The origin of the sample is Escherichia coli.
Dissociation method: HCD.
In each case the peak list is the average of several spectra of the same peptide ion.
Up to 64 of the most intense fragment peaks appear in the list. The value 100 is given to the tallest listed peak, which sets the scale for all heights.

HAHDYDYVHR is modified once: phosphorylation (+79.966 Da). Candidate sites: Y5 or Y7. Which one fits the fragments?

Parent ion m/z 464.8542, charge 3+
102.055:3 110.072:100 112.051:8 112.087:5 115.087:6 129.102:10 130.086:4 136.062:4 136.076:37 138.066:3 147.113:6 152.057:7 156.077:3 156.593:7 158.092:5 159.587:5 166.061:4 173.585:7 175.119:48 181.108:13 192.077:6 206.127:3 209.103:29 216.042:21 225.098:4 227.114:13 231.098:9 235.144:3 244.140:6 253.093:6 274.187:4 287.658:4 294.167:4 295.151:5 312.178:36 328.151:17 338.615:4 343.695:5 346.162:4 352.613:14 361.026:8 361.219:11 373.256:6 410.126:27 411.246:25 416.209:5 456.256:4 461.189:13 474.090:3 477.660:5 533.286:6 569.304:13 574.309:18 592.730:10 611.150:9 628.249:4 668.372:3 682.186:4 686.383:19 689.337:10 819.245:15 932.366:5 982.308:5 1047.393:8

With the modification at Y5, the peptide reads HAHDY[Phospho]DYVHR. The assignment to Y5 agrees with b6 2+ at 410.126, y4 at 574.309 and b6 at 819.245, while the assignment to Y7 does not.

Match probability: 0.99
Annotation: 110.072 [immonium H] | 175.119 [y1] | 136.076 [immonium Y] | 312.178 [y2] | 209.103 [b2] | 410.126 [b6 2+] | 411.246 [y3] | 216.042 [immonium Y(ph)] | 574.309 [y4] | 328.151 [b3-H2O] | 819.245 [b6] | 352.613 [b5 2+] | 181.108 [a2] | 461.189 [b4] | 689.337 [y5] | 592.730 [y8 2+] | 611.150 [int(HDY[Phospho]D)] | 231.098 [b4 2+] | 1047.393 [y7] | 173.585 [b3 2+] | 156.593 [y2 2+] | 253.093 [int(HD)] | 982.308 [b7] | 158.092 [y1-NH3] | 295.151 [y2-NH3] | 112.087 [immonium R-NH3] | 932.366 [y6] | 225.098 [int(HD-CO)] | 346.162 [b3] | 628.249 [y9 2+] | 287.658 [y4 2+] | 294.167 [y2-H2O] | 206.127 [y3 2+] | 474.090 [int(DY[Phospho]D)]